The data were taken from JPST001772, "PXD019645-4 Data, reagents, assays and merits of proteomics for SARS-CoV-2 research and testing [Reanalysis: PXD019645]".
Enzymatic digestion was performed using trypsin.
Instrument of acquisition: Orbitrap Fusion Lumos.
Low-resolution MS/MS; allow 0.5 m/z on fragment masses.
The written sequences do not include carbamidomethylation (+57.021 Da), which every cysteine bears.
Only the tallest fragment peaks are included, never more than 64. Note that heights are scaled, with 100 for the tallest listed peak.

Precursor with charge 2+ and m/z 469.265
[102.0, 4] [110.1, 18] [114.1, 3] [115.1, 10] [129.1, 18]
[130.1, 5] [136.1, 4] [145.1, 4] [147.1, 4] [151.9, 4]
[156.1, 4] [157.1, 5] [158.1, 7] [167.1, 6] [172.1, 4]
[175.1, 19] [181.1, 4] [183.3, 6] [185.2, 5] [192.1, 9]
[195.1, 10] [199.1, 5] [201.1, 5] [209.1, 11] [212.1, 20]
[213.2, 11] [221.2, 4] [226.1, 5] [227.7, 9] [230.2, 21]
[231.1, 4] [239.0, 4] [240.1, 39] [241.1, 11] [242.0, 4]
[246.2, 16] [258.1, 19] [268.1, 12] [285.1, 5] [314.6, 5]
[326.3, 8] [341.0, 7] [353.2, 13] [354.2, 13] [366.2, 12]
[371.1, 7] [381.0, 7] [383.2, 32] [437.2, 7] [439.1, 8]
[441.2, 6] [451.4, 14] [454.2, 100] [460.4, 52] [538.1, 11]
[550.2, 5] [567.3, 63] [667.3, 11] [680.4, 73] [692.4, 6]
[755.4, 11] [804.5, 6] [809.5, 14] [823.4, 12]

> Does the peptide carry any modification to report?
Negative.

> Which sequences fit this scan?
* QELIAHAR, high

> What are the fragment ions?
454.2 (y4), 680.4 (y6), 567.3 (y5), 460.4 (parent-H2O++), 240.1 (b2-H2O), 383.2 (y3), 230.2 (a2), 175.1 (y1), 258.1 (b2), 110.1 (immonium H), 246.2 (y2), 809.5 (y7), 354.2 (b3-NH3), 353.2 (b3-H2O), 366.2 (y3-NH3), 227.7 (y4++), 437.2 (y4-NH3), 158.1 (y1-NH3), 371.1 (b3), 692.4 (b6), 157.1 (y1-H2O)

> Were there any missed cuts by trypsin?
Count: 0.

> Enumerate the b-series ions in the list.
b2, b3 and b6.

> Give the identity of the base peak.
m/z 454.2 corresponds to y4, i.e. the last 4 residues (AHAR), charge 1+.

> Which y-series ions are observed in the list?
y1, y2, y3, y4, y5, y6 and y7.